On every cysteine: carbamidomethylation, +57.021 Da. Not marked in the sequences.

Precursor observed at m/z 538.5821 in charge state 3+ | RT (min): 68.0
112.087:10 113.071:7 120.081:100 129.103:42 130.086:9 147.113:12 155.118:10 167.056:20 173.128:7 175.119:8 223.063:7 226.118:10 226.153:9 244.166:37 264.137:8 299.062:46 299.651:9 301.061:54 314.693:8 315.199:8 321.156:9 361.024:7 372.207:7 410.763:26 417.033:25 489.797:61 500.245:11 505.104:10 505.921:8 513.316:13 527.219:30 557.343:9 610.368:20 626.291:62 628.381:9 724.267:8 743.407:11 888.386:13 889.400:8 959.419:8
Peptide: S(ph)ADRDVFDANKAPK
Est. probability: 99%
Molecular formula: C65H105N20O26P | Theoretical neutral mass: 1612.7247 Da | Precursor error: -0.1 ppm | Backbone bonds with an ion: 6 of 13 | Source protein: Muscle M-line assembly protein unc-89 (unc-89, O01761) | Location: 5803-5816 | Order taken from the database: S1-V6, N10-A12
Marked peaks: 147.113 is y1, 244.166 is y2, 557.343 is y5, 628.381 is y6, 314.693 is y6++, 743.407 is y7, 372.207 is y7++, 724.267 is b6, 129.103 is y1-H2O, 130.086 is y1-NH3, 226.153 is y2-H2O, 527.219 is b5-H3PO4, 626.291 is b6-H3PO4, 888.386 is b8-H3PO4, 959.419 is b9-H3PO4, 505.921 is precursor-H3PO4+++, 112.087 is R-NH3 immonium, 120.081 is F immonium

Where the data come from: The sample originates from Caenorhabditis elegans. Sample details: material: whole animals, neuronal proteins labelled by TurboID; genotype: pan-neuronal pkc-1(A160E) gain of function; pan-neuronal TurboID; time: young adult; extract: streptavidin-enriched proteins, phosphopeptides. Protein digestion was performed with trypsin. Acquisition: HCD on Q Exactive HF.